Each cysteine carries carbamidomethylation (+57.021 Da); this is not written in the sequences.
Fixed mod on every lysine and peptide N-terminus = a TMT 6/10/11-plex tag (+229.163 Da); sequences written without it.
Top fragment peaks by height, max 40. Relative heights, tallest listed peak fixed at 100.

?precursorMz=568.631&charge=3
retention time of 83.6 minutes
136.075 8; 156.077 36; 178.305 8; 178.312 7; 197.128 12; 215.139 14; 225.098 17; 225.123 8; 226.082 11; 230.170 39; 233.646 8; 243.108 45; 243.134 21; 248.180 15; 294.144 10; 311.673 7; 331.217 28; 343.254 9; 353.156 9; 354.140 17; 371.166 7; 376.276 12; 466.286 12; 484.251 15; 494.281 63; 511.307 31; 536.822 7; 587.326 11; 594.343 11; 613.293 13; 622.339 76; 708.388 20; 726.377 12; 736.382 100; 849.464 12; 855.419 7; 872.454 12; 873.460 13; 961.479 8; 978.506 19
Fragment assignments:
| m/z | ion |
|---|---|
| 156.08 | y1+ +H |
| 243.11 | y2+ +S |
| 371.17 | y3+ +Q |
| 484.25 | y4+ +L |
| 613.29 | y5+ +E |
| 726.38 | y6+ +I |
| 855.42 | y7+ +E |
| 331.22 | b1+ +T |
| 494.28 | b2+ +Y |
| 622.34 | b3+ +Q |
| 736.38 | b4+ +N |
| 849.46 | b5+ +L |
| 978.51 | b6+ +E |
| 225.10 | y2-H2O+ |
| 353.16 | y3-H2O+ |
| 354.14 | y3-NH3+ |
| 961.48 | b6-NH3+ |
| 466.29 | a2+ |
| 594.34 | a3+ |
| 708.39 | a4+ |
| 215.14 | internal LE-CO |
| 225.12 | internal LE-H2O |
| 243.13 | internal LE |
| 136.08 | imm. Y |
| 230.17 | whole tag |
Hits:
* TYQNLEIELQSH | very strong, 99%
Mods: only the fixed ones
Formula: C72[13C]4H119N18[15N]O25
Calculated mass: 1702.8729 Da
Backbone bonds with an ion: 11 of 11
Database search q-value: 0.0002
Source protein: Keratin, type I cytoskeletal 20 (Krt20, Q9D312)
Position in protein: 299-310
Organism: Mus musculus
Measured neutral mass: 1702.871 Da
Specificity: one end was not made by the enzyme
Order taken from the database: none

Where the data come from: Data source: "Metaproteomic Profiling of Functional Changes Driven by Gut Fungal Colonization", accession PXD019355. Sample species: Mus musculus. Jejunal tissue lysed by bead-beating, trypsin digested, TMT 6-plex labelled, C18 nanoLC 120 min gradient, Orbitrap Fusion Lumos with MS2 and MS3 (SPS) acquisition. The sample: material: jejunal tissue. Proteins were subjected to digestion with trypsin. Instrument = Orbitrap Fusion Lumos; fragmentation = HCD.